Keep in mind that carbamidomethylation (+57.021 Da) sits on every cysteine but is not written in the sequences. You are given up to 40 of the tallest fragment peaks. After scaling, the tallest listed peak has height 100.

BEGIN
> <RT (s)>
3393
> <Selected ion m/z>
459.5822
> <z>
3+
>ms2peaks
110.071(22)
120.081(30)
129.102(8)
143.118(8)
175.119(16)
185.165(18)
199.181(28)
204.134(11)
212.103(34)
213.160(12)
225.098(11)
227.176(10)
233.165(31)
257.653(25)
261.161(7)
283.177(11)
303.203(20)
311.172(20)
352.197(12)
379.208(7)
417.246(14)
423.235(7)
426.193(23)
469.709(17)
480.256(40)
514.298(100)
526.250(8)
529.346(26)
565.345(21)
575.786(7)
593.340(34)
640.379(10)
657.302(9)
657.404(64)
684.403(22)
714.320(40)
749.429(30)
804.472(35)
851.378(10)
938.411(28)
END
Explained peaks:
175.119  y1
657.302  y5
714.320  y6
851.378  y7
426.193  y7(2+)
938.411  y8
469.709  y8(2+)
526.250  y9(2+)
575.786  y10(2+)
227.176  b2
199.181  a2
110.071  imm(H)
120.081  imm(F)
Candidates, best first: {"ILVISHGYFGDR": "fairly high, 90%", "LLIVSHGYFGDR": "very low, 5%"}
More than one sequence is compatible with the scan.
Elemental formula: C64H97N17O17 | Calculated monoisotopic mass: 1375.7248 Da | Precursor mass error: -0.0 ppm | Share of listed intensity explained: 28% | Bond coverage: 7 of 11 | Precursor neutral mass: 1375.725 Da
Probable co-eluting peptide: TLHAGIVGLPNVGK [z=3] - y2 204.134, y3 303.203, b3 352.197, y4 417.246, b4 423.235, b5 480.256, y5 514.298, b6 593.340, y7 684.403, b8 749.429

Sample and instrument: The protein sample was treated with trypsin for digestion. Fragmentation by HCD; spectra measured on Orbitrap Exploris 480.